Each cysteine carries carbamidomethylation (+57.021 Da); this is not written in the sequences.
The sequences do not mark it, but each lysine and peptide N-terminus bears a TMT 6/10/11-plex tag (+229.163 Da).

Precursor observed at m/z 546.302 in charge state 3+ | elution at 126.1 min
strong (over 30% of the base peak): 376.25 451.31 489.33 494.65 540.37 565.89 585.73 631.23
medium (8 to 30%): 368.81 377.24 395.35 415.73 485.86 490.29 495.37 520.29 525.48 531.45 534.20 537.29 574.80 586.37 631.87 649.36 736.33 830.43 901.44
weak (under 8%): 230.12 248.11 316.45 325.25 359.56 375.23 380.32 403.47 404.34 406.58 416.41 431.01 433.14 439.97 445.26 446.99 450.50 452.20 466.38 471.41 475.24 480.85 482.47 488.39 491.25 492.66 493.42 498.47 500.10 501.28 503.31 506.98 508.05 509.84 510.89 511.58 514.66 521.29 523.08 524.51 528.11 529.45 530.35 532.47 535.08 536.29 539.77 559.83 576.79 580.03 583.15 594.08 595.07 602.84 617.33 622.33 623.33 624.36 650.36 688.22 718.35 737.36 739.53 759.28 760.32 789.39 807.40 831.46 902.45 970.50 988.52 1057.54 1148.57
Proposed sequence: SIEEAAASCIK - firm, 99%
Theoretical neutral mass: 1635.8908 Da
Share of listed intensity explained: 56%
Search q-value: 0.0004
Measured neutral mass: 1635.884 Da
Order not shown by the fragments: S1-E3, E4-A5
Peak identities:
* 376.25 = y(1)
* 489.33 = y(2)
* 649.36 = y(3)
* 736.33 = y(4)
* 368.81 = y(4)++
* 807.40 = y(5)
* 404.34 = y(5)++
* 439.97 = y(6)++
* 539.77 = y(8)++
* 380.32 = b(5)++
* 830.43 = b(6)
* 415.73 = b(6)++
* 901.44 = b(7)
* 451.31 = b(7)++
* 988.52 = b(8)
* 494.65 = b(8)++
* 1148.57 = b(9)
* 574.80 = b(9)++
* 631.23 = b(10)++
* 395.35 = y(5)-H2O++
* 485.86 = b(8)-H2O++
* 565.89 = b(9)-H2O++
* 377.24 = y(1) isotope
* 490.29 = y(2) isotope
* 650.36 = y(3) isotope
* 737.36 = y(4) isotope
* 831.46 = b(6) isotope
* 902.45 = b(7) isotope

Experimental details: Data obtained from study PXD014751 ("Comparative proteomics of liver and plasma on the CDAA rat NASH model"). Sample organism: Rattus norvegicus. Recorded for this sample: strain: Han Wistar (RjHan:WI); time: 12 weeks on diet; diet: CDAA and CSAA animals mixed in one TMT plex. Cleavage enzyme: trypsin. Fragment spectra were generated by CID and measured on Orbitrap Fusion Lumos. Fragment m/z values are accurate only to about 0.5.